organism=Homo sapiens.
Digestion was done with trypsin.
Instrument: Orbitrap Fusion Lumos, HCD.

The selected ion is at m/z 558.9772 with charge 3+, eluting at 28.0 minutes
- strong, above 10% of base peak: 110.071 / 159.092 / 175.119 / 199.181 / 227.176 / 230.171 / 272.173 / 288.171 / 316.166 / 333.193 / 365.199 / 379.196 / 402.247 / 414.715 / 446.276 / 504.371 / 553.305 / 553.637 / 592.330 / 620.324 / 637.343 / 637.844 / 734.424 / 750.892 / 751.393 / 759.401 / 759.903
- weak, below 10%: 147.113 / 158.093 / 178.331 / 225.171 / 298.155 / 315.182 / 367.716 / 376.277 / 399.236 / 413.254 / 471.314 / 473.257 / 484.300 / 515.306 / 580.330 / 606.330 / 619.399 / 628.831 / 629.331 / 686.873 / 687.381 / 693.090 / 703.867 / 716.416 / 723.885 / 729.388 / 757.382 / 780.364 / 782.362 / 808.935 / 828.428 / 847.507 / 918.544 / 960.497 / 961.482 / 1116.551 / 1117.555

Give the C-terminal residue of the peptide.
The residue is arginine (R).

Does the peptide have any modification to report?
Yes, this peptide has carbamidomethylation on C4 and a TMT 6/10/11-plex tag on K6.

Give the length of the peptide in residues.
Residue count: 11.

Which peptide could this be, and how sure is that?
RLEC[Carbamidomethyl]LK[TMT6plex]EDVQR 95%

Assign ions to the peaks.
175.119: y1 | 402.247: y3 | 759.903: y10²⁺ | 399.236: b3 | 515.306: b6²⁺ | 637.343: b8²⁺ | 686.873: b9²⁺ | 750.892: b10²⁺ | 158.093: y1-NH3 | 751.393: y10-NH3²⁺ | 628.831: b8-NH3²⁺ | 553.305: parent-NH3³⁺ | 230.171: cleaved tag | 629.331: b8-NH3²⁺ 13C | 637.844: b8²⁺ 13C | 687.381: b9²⁺ 13C

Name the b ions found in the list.
b3, b6, b8, b9 and b10.

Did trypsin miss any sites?
The peptide has 2, after R1 and K6.

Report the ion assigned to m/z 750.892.
Identity of m/z 750.892: b10²⁺ - the first 10 residues (RLECLKEDVQ), charge 2+.

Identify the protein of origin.
Cell division cycle 5-like protein (CDC5L, Q99459), residues 766 to 776.